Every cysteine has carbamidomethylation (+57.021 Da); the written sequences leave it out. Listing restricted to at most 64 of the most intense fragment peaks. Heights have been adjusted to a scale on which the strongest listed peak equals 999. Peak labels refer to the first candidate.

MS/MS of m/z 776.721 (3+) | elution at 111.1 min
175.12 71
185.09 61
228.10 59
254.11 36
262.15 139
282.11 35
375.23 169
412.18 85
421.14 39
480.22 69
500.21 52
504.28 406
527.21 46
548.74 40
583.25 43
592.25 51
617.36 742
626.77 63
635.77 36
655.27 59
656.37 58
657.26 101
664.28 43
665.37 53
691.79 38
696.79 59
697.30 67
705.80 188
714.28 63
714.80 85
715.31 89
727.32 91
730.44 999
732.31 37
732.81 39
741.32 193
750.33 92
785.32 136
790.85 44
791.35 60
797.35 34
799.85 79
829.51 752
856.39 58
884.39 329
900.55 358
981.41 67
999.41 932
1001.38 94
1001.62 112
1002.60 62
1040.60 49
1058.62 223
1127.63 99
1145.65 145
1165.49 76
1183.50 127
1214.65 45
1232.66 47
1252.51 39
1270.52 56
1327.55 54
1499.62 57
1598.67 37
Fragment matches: y1 = 175.12 | y2 = 262.15 | y3 = 375.23 | y4 = 504.28 | y5 = 617.36 | y6 = 730.44 | y7 = 829.51 | y8 = 900.55 | y10 = 1058.62 | y11 = 1145.65 | y13^2 = 665.37 | b3 = 421.14 | b5 = 657.26 | b6 = 714.28 | b7 = 785.32 | b8 = 884.39 | b9 = 999.41 | b9^2 = 500.21 | b10^2 = 548.74 | b11 = 1183.50 | b11^2 = 592.25 | b12^2 = 635.77 | b13 = 1327.55 | b13^2 = 664.28 | b14^2 = 714.80 | b15^2 = 750.33 | b16^2 = 799.85 | b17^2 = 856.39 | y10-18 = 1040.60 | y11-18 = 1127.63 | y13-18^2 = 656.37 | b9-18 = 981.41 | b11-18 = 1165.49 | b11-18^2 = 583.25 | b12-18 = 1252.51 | b12-18^2 = 626.77 | b13-18^2 = 655.27 | b14-18^2 = 705.80 | b15-18^2 = 741.32 | b16-18^2 = 790.85 | int PS = 185.09 | b14^2+i = 715.31 | b16-18^2+i = 791.35
Sequences that fit:
  DSW(+31.99)VHGAVDPSSGTAVLLEISR, fairly high
PTMs: dioxidation on W3
Chemical formula: C100H158N28O36
Cleavages seen: 18 of 21
Precursor neutral mass: 2327.141 Da
Order taken from the database: D1-W3, V4-H5

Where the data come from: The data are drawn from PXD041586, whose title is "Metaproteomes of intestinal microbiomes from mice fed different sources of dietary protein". Experimental condition: strain: C57BL/6J; material: feces; treatment: 20% casein protein diet. The protein sample was treated with trypsin for digestion. Setup: Q Exactive HF, HCD.